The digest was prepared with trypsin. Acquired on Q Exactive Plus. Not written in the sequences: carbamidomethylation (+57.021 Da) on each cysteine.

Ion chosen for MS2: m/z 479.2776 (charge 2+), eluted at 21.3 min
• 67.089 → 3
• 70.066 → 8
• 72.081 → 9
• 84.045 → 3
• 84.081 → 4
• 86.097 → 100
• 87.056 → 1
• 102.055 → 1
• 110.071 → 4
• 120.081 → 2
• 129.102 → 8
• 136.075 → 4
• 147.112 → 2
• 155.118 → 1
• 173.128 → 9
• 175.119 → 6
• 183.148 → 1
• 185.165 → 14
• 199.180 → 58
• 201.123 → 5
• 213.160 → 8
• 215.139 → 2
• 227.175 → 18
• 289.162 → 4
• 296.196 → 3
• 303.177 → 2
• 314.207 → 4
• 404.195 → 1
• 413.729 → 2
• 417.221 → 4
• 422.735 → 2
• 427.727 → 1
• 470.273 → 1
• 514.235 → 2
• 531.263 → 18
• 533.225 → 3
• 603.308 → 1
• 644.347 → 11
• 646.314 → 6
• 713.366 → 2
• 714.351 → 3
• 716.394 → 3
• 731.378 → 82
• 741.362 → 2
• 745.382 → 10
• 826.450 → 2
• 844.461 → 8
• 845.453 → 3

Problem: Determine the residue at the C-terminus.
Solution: Arginine (R).

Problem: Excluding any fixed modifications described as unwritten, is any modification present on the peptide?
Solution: No, there is none to report.

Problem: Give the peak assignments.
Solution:
175.119 y1
303.177 y2
417.221 y3
531.263 y4
644.347 y5
731.378 y6
844.461 y7
422.735 y7(2+)
227.175 b2
314.207 b3
514.235 y4-17
713.366 y6-18
714.351 y6-17
826.450 y7-18
413.729 y7-18(2+)
296.196 b3-18
199.180 a2
470.273 parent-18(2+)
173.128 internal LS-28
201.123 internal LS
84.045 Imm-Q-17
86.097 Imm-L/I
87.056 Imm-N

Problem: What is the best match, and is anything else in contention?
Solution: LLSLNNQR (prob. 99%)